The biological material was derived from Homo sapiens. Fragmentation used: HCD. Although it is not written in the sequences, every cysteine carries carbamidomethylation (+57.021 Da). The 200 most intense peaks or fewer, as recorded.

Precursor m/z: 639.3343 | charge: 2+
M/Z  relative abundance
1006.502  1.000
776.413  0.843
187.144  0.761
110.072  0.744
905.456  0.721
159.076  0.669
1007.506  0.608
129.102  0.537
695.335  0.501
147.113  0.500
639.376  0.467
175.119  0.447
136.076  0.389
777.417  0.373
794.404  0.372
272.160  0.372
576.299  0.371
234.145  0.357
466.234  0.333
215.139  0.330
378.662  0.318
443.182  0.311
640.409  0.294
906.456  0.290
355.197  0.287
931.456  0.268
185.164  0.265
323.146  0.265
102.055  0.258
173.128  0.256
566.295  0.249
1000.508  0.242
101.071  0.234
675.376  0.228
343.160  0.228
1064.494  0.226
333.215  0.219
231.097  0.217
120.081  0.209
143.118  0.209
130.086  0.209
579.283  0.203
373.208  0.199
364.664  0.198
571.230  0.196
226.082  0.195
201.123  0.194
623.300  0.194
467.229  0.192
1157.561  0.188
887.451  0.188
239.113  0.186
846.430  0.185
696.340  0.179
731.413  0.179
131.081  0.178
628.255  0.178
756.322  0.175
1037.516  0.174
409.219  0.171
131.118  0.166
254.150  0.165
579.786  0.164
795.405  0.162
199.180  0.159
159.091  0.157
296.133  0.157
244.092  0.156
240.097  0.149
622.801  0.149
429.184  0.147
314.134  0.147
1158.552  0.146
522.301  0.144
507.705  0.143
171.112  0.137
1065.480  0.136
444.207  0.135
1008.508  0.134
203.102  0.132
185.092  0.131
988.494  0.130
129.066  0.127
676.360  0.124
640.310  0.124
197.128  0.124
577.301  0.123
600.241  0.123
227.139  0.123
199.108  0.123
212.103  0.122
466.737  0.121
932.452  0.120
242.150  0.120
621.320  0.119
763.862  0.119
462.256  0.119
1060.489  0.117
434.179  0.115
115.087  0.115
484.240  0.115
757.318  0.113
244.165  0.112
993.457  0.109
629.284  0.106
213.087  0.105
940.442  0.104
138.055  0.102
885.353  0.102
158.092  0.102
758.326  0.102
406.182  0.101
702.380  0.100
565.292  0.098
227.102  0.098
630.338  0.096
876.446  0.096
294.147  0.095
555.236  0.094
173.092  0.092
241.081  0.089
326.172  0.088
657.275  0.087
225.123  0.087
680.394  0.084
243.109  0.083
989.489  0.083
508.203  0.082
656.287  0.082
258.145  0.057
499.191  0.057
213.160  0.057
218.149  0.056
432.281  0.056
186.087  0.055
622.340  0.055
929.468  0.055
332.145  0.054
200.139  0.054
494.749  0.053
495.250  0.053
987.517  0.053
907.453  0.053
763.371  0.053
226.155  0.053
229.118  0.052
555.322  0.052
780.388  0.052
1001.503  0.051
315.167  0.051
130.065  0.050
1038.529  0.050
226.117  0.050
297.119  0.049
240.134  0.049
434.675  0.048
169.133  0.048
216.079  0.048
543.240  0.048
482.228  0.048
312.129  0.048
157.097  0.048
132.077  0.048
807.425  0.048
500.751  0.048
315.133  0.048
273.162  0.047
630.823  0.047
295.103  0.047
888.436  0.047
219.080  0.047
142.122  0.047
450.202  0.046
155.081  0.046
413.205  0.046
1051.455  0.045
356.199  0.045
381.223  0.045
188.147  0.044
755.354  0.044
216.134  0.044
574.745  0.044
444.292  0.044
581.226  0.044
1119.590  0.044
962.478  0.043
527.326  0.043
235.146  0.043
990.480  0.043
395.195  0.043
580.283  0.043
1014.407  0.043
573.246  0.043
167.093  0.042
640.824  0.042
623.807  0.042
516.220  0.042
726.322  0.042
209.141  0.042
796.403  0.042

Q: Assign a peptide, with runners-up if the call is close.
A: TGLTETVNEVSK
Certainty: very high

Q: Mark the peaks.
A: 147.11 is y1+ | 234.15 is y2+ | 333.22 is y3+ | 462.26 is y4+ | 576.30 is y5+ | 776.41 is y7+ | 905.46 is y8+ | 1006.50 is y9+ | 1119.59 is y10+ | 159.08 is b2+ | 272.16 is b3+ | 373.21 is b4+ | 129.10 is y1-H2O+ | 130.09 is y1-NH3+ | 216.13 is y2-H2O+ | 887.45 is y8-H2O+ | 888.44 is y8-NH3+ | 988.49 is y9-H2O+ | 494.75 is y9-H2O++ | 254.15 is b3-H2O+ | 355.20 is b4-H2O+ | 484.24 is b5-H2O+ | 131.08 is a2+ | 244.17 is a3+ | 630.82 is precursor-NH3++ | 314.13 is int. TET-H2O | 315.17 is int. TVN | 332.15 is int. TET | 343.16 is int. VNE | 444.21 is int. ETVN | 102.06 is imm. E | 235.15 is y2+ isotope | 273.16 is b3+ isotope | 356.20 is b4-H2O+ isotope | 495.25 is y9-H2O++ isotope | 577.30 is y5+ isotope | 777.42 is y7+ isotope | 906.46 is y8+ isotope | 907.45 is y8+ 2nd isotope | 989.49 is y9-H2O+ isotope | 1007.51 is y9+ isotope | 1008.51 is y9+ 2nd isotope

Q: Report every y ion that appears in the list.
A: y1, y2, y3, y4, y5, y7, y8, y9 and y10.

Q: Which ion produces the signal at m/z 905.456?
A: The peak at m/z 905.456 is y8+: the last 8 residues (ETVNEVSK), charge 1+.

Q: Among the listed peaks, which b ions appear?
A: b2, b3 and b4.